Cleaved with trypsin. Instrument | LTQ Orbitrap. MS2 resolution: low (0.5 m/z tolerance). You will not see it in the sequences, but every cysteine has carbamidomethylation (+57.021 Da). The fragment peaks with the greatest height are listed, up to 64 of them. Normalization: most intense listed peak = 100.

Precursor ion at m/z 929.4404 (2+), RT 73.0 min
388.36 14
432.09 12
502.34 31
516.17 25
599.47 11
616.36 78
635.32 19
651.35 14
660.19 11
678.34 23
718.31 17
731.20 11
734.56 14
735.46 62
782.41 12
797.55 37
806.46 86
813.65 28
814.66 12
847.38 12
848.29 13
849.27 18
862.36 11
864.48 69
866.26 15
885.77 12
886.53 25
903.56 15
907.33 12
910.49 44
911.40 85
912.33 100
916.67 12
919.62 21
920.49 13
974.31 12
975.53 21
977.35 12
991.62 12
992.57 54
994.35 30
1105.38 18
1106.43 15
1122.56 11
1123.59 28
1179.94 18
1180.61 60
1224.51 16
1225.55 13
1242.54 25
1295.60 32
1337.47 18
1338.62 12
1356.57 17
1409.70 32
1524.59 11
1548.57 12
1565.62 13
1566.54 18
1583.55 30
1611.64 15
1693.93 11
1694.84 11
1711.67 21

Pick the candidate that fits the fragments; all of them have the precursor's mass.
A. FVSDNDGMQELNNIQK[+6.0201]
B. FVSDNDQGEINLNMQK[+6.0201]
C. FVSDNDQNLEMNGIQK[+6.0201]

Candidate A, FVSDNDGMQELNNIQK[+6.0201]. Matched b and y ion counts: 13 for A, 10 for B and 8 for C.

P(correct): 0.99
Annotated peaks:
- b6-H2O, 660.19
- b6, 678.34
- b7-NH3, 718.31
- y6, 735.46
- y14-H2O^2, 797.55
- y14^2, 806.46
- b8-H2O, 848.29
- b8-NH3, 849.27
- y7, 864.48
- b8, 866.26
- y8-NH3, 975.53
- b9-NH3, 977.35
- y8, 992.57
- b9, 994.35
- b10-H2O, 1105.38
- y9, 1123.59
- y10, 1180.61
- y11, 1295.60
- y12, 1409.70
- y13, 1524.59
- y14, 1611.64